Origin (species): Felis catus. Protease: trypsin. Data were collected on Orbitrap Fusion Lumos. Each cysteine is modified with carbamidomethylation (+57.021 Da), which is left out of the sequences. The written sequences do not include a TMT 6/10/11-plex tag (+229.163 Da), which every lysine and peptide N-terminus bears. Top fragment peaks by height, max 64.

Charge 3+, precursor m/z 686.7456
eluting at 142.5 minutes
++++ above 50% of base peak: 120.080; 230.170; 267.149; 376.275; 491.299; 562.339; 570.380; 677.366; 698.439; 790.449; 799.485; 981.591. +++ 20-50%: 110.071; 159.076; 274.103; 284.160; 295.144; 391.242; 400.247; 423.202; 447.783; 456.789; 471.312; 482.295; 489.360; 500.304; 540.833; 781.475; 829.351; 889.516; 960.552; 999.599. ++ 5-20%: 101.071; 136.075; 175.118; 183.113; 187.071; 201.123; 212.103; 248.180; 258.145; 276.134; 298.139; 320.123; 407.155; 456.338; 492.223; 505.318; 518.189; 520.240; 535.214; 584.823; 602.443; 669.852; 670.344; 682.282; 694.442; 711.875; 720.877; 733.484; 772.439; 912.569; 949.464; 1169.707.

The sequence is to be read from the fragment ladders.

The precursor ion at m/z 686.7456 carries charge 3+, so its neutral mass is 2057.215 Da.

y series read C-terminus first; origin at water plus a proton (19.018):
y1 376.275: +357.257 = K(+229.16)
y2 505.318: +129.043 = E
y3 562.339: +57.021 = G
y4 677.366: +115.027 = D
y5 790.449: +113.083 = L/I
y6 889.516: +99.067 = V
y7 960.552: +71.036 = A
Last y ion to whole peptide (MH+): 1097.67 = an unassigned stretch

b ladder, starting at 1.007 for a proton, read from the N-terminus:
b2 471.312: +470.305 = perhaps L/I + Q, after taking off the terminal +229.16 (order unknown)
b3 570.380: +99.068 = V
b4 698.439: +128.059 = Q
b5 799.485: +101.046 = T
b6 912.569: +113.084 = L/I
b7 999.599: +87.030 = S
b9 1169.707: +170.108 = perhaps A + V, or G + L/I (order unknown)

Given the precursor mass, the b ion at 999.599 and the y ion at 960.552 break bonds that are 99.08 apart: V

Combined: <470.305>VQTLSVAVLDGEK. These steps give only the mass of each gap. Leu and Ile weigh the same, so both are written L.

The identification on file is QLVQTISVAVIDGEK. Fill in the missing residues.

470.305 = [TMT6plex]-QL (calculated 470.306)
Total: 2057.214 Da calculated, 2057.215 Da from the precursor.

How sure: 99%
Labelled peaks: 376.275 is y1; 562.339 is y3; 677.366 is y4; 790.449 is y5; 698.439 is b4; 230.170 is whole tag; 981.591 is b7-H2O; 570.380 is b3; 799.485 is b5; 159.076 is int GE-CO; 889.516 is y6; 471.312 is b2; 999.599 is b7; 781.475 is b5-H2O; 960.552 is y7; 912.569 is b6; 101.071 is imm. Q; 505.318 is y2; 772.439 is y5-H2O; 258.145 is int SVA; 201.123 is int IS; 183.113 is int IS-H2O; 1169.707 is b9; 187.071 is int GE